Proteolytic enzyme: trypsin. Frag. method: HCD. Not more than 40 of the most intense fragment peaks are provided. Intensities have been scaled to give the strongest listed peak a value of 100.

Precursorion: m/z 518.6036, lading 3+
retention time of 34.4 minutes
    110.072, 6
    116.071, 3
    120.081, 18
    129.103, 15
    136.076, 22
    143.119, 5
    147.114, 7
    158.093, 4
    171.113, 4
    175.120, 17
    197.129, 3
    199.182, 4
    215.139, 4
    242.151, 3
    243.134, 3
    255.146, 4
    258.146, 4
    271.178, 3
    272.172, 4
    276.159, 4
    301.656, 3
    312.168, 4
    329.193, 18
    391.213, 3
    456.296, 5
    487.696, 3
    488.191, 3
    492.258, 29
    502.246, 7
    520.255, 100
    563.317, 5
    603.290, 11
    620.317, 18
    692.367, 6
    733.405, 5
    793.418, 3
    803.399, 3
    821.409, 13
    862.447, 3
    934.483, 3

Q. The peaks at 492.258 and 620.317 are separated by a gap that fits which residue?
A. For a gap of 128.059, the match is glutamine (Q), with residue mass 128.059.

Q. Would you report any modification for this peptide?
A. No, there is none to report.

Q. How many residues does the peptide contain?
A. Residues: 13.

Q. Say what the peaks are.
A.
175.120 → y1+ +R
272.172 → y2+ +P
329.193 → y3+ +G
492.258 → y4+ +Y
620.317 → y5+ +Q
733.405 → y6+ +L
862.447 → y7+ +E
563.317 → b5+
692.367 → b6+ +E
821.409 → b7+ +E
934.483 → b8+ +L
158.093 → y1-NH3+
255.146 → y2-NH3+
312.168 → y3-NH3+
603.290 → y5-NH3+
803.399 → b7-H2O+
215.139 → internal-EL-CO
242.151 → internal-LQ
243.134 → internal-EL
120.081 → imm(F)
136.076 → imm(Y)

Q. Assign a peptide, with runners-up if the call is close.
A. KLSSFEELQYGPR
Conf.: almost certain